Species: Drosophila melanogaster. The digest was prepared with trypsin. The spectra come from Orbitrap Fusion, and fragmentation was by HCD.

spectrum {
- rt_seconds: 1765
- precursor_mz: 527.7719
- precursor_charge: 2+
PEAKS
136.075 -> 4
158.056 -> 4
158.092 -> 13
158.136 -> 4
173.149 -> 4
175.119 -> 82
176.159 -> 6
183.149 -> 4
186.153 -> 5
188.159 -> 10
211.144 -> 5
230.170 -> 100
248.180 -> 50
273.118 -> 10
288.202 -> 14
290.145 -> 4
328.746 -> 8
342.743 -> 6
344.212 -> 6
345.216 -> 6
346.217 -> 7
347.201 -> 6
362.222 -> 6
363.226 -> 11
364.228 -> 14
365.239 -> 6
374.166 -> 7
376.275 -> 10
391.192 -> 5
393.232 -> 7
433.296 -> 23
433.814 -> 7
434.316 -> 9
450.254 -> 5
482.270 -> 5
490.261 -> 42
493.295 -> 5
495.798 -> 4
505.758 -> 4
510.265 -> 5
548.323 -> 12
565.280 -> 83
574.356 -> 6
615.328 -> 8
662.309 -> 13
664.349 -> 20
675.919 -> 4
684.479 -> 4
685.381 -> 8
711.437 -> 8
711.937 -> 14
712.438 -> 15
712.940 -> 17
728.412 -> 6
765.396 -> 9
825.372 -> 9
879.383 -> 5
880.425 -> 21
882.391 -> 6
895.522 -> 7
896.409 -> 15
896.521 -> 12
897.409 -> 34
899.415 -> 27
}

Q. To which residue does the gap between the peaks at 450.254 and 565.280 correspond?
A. A gap of 115.026 fits aspartate (D), residue mass 115.027.

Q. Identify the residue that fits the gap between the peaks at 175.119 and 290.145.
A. The difference is 115.026, which corresponds to aspartate (D), residue mass 115.027.

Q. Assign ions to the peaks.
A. 175.12 [y1 +R], 290.15 [y2 +D], 391.19 [y3 +T], 490.26 [y4 +V], 662.31 [y6 +GD], 393.23 [b1 +(tmt)-Y], 450.25 [b2 +G], 565.28 [b3 +D], 664.35 [b4 +V], 765.40 [b5 +T], 880.43 [b6 +D], 158.09 [y1-NH3], 273.12 [y2-NH3], 374.17 [y3-NH3], 365.24 [a1], 136.08 [immonium Y], 230.17 [whole tag]

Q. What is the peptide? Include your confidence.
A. (tmt)-YGDVTDR
P(correct): 99%

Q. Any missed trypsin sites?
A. It has none.

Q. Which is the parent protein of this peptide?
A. RE24907p (Saf-B, Q8IGV1), residues 683 to 689.

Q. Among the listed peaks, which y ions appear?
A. y1, y2, y3, y4 and y6.

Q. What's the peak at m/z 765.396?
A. m/z 765.396: b5, the first 5 residues (YGDVT), charge 1+.